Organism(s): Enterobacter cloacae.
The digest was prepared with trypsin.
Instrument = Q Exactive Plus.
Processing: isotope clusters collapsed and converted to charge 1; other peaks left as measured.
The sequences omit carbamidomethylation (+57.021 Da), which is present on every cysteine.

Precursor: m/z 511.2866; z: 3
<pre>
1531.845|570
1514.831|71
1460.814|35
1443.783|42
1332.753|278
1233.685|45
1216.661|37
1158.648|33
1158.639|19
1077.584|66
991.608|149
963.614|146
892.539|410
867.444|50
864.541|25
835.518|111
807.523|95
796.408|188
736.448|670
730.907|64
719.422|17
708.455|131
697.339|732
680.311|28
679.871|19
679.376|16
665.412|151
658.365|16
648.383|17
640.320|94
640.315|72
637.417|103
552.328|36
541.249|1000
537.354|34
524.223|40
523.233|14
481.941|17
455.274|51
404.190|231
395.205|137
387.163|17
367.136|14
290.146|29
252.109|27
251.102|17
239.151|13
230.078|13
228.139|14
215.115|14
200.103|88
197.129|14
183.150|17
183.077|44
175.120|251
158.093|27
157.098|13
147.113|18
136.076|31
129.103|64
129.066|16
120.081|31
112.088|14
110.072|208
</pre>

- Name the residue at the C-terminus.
  Arginine (R)

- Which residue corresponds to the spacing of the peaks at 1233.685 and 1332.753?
  The gap is 99.068, which matches valine (V), residue mass 99.068.

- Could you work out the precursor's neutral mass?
  1530.838 Da, obtained as 3 × (m/z − 1.00728).

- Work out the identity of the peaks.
    175.12 y1 +R
  290.15 y2 +D
  404.19 y3 +N
  541.25 y4 +H
  640.32 y5 +V
  697.34 y6 +G
  796.41 y7 +V
  867.44 y8 +A
  1077.58 y10 +PL
  1233.69 y11 +R
  1332.75 y12 +V
  1460.81 y13 +Q
  730.91 y13 2+
  200.10 b2 +AQ
  455.27 b4 +VR
  228.14 b4 2+
  552.33 b5 +P
  665.41 b6 +L
  736.45 b7 +A
  835.52 b8 +V
  892.54 b9 +G
  991.61 b10 +V
  679.38 b13 2+ +HND
  158.09 y1-NH3
  387.16 y3-NH3
  524.22 y4-NH3
  680.31 y6-NH3
  1216.66 y11-NH3
  658.37 y12-NH3 2+
  1443.78 y13-NH3
  183.08 b2-NH3
  648.38 b6-NH3
  719.42 b7-NH3
  637.42 a6
  708.46 a7
  807.52 a8
  864.54 a9
  963.61 a10
  1531.85 p
  129.10 int VG-CO
  157.10 int VG
  230.08 int ND
  252.11 int HN
  367.14 int HND
  110.07 immonium H
  112.09 immonium R-NH3
  679.87 b13 2+ 13C

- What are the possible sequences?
  AQVRPLAVGVHNDR (confidence 99%)

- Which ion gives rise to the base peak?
  The peak at m/z 541.249 belongs to y4, i.e. the last 4 residues (HNDR), charge 1+.

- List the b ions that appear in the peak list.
  b2, b4, b5, b6, b7, b8, b9, b10 and b13.

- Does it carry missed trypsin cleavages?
  The peptide contains none.

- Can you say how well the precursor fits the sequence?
  Expected m/z 511.2866; deviation 0.0 ppm.